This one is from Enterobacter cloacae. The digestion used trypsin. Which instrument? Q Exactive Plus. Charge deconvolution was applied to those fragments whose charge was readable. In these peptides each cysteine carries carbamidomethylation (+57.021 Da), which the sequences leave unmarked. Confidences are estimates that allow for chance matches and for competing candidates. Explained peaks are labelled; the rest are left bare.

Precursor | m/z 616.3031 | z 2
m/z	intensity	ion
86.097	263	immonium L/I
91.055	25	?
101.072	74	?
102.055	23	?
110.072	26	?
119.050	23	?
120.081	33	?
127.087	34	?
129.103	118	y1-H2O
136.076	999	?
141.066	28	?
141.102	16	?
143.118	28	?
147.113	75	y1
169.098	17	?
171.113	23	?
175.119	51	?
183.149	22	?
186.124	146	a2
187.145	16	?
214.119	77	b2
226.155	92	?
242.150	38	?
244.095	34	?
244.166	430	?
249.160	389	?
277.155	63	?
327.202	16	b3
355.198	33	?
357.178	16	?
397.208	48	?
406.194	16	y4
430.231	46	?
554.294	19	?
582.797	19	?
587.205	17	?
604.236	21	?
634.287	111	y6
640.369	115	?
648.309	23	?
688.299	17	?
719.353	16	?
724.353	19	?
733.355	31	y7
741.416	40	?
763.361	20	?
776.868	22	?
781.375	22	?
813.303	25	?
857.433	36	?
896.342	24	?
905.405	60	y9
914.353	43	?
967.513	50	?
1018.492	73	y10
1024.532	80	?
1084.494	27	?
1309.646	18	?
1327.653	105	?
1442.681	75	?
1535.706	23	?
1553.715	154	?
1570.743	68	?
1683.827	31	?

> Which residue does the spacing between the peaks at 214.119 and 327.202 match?
Gap: 113.083 | Match: leucine or isoleucine (L/I) | Residue mass: 113.084

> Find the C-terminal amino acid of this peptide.
Lysine, written K.

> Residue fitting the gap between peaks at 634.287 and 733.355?
The residue matching the gap of 99.068 is valine (V), residue mass 99.068.

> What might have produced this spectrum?
NVIGDVPMSDGK, 99%

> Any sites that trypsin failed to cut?
None were missed.

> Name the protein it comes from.
PTS trehalose transporter subunit IIBC (TUM16652_44280, A0ABD0BWI2), residues 133 to 144; it is shared, with other genes numbering 7.